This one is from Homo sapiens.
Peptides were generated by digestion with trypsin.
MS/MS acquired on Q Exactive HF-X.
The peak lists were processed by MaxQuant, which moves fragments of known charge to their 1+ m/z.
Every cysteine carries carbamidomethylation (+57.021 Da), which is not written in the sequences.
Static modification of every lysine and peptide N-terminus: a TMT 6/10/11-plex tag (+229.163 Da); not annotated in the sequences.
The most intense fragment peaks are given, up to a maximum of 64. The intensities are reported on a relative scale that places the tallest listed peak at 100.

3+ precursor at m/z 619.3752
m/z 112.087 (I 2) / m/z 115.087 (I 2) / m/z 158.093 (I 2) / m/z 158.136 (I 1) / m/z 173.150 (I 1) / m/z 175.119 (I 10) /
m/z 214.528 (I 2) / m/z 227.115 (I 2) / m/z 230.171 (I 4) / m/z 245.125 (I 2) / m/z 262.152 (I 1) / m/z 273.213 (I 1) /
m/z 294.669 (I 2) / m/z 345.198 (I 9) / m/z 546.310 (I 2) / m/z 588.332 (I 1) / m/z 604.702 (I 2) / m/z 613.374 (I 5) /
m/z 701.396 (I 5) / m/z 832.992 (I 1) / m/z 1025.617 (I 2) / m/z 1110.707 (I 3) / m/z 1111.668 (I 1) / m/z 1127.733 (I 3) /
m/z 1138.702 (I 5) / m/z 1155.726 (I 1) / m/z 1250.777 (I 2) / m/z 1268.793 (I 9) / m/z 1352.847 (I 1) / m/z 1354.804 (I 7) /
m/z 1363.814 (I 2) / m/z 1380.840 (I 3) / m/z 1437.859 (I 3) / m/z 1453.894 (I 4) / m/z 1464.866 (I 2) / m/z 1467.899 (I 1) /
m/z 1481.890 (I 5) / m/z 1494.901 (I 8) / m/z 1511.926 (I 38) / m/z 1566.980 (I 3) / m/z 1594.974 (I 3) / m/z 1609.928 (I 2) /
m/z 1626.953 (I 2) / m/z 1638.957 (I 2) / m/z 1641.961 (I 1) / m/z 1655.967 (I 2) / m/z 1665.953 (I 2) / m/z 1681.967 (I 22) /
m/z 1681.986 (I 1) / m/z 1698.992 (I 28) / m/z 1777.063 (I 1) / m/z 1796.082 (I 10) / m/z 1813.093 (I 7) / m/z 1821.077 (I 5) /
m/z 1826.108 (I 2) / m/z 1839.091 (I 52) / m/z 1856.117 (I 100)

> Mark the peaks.
R-NH3 immonium (112.087), y1-NH3 (158.093), y1 (175.119), cleaved tag (230.171), y2-NH3 (245.125), y2 (262.152), b3++ (294.669), b1 (345.198), b3 (588.332), p-H2O+++ (613.374), y6 (701.396), b11-NH3++ (832.992), b5-NH3 (1025.617), a6 (1127.733), b6-NH3 (1138.702), b6 (1155.726), y9-H2O (1250.777), y9 (1268.793), a8 (1352.847), b8-NH3 (1363.814), b8 (1380.840), a9 (1453.894), b9-NH3 (1464.866), b9 (1481.890), y11-NH3 (1494.901), y11 (1511.926), a10 (1566.980), b10 (1594.974), p (1856.117)

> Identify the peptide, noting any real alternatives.
DSRPKLPQTLSR
Confidence in the match: secure
Not ruled out: none

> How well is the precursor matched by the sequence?
With a calculated m/z of 619.3755, the error comes to -0.4 ppm.